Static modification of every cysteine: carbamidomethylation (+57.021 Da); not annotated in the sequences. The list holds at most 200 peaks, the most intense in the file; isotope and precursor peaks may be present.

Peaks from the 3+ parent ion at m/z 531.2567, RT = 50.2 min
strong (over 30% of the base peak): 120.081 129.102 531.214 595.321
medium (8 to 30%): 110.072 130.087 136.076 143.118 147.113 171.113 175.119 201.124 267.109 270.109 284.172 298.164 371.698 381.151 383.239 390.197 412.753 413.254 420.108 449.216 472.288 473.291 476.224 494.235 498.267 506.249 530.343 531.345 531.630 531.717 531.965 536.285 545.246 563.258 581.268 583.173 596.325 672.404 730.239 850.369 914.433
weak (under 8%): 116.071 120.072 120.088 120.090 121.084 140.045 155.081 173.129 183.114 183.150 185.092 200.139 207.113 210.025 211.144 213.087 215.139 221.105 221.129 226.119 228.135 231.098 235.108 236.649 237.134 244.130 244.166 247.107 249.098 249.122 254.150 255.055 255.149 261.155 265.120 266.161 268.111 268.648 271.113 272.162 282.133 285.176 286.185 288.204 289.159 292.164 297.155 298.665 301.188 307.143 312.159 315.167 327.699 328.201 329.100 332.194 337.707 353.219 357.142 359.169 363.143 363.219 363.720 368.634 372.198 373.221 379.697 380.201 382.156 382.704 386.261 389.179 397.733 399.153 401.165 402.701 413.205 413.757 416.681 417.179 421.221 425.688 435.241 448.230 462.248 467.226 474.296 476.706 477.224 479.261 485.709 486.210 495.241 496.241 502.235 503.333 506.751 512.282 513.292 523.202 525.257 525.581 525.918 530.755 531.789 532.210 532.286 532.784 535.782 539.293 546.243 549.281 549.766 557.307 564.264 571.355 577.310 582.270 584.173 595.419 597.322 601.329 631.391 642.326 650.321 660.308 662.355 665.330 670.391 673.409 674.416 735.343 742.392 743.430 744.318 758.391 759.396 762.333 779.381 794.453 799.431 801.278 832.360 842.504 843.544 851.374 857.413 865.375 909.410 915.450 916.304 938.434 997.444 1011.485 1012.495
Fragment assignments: 110.072 -> Imm-H; 120.081 -> Imm-F; 121.084 -> Imm-F M+1; 129.102 -> y1-H2O; 130.087 -> y1-NH3; 147.113 -> y1; 155.081 -> int(PG); 173.129 -> int(IS-CO); 183.114 -> int(IS-H2O); 185.092 -> int(SP); 200.139 -> int(NI-CO); 201.124 -> int(IS); 213.087 -> int(PD); 228.135 -> int(NI); 237.134 -> int(VH); 249.098 -> b2-H2O; 266.161 -> y2-H2O; 267.109 -> b2; 268.111 -> b2 M+1; 270.109 -> int(PGD); 271.113 -> int(PGD) M+1; 282.133 -> b5-H2O^2; 284.172 -> y2; 285.176 -> y2 M+1; 289.159 -> y5-H2O^2; 297.155 -> int(NIS-H2O); 298.164 -> y5^2; 298.665 -> y5^2 M+1; 315.167 -> int(NIS); 357.142 -> int(SPGD); 359.169 -> b7-H2O^2; 363.143 -> b3-H2O; 371.698 -> y6^2; 372.198 -> y6^2 M+1; 381.151 -> b3; 382.156 -> b3 M+1; 383.239 -> y3; 416.681 -> b8-H2O^2; 417.179 -> b8-NH3^2; 425.688 -> b8^2; 449.216 -> int(PDVH); 476.224 -> b4-H2O; 477.224 -> b4-H2O M+1; 494.235 -> b4; 495.241 -> b4 M+1; 498.267 -> y4; 506.249 -> y9^2; 506.751 -> y9^2 M+1; 525.257 -> prec-H2O^3; 525.581 -> prec-NH3^3; 525.918 -> prec-NH3^3 M+1; 549.766 -> y10^2; 563.258 -> b5-H2O; 564.264 -> b5-H2O M+1; 577.310 -> y5-H2O; 581.268 -> b5; 582.270 -> b5 M+1; 595.321 -> y5; 596.325 -> y5 M+1; 660.308 -> b6-H2O; 735.343 -> b7; 742.392 -> y6; 832.360 -> b8-H2O; 850.369 -> b8; 851.374 -> b8 M+1; 857.413 -> y7; 914.433 -> y8; 997.444 -> b9; 1011.485 -> y9; 1012.495 -> y9 M+1
Possible peptides:
#1 EHNISPGDFPDVHK - 99%
Modified residues: none
Formula: C70H102N20O23
Calculated monoisotopic mass: 1590.7427 Da
Intensity explained: 51%
Bond coverage: 12 of 13
Precursor neutral mass: 1590.748 Da
Residues whose order the peaks leave open: E1-H2

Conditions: Species in the dataset: Caenorhabditis briggsae and Pristionchus pacificus. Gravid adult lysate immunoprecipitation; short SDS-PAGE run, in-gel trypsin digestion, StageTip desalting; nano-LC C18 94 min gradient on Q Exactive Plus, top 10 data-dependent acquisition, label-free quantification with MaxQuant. Experimental condition: material: whole animals (gravid adults); genotype: wild type; treatment: IgG control (rabbit IgG); time: adult; extract: immunoprecipitation. Enzymatic digestion was performed using trypsin. Spectra were recorded on Q Exactive Plus using HCD fragmentation.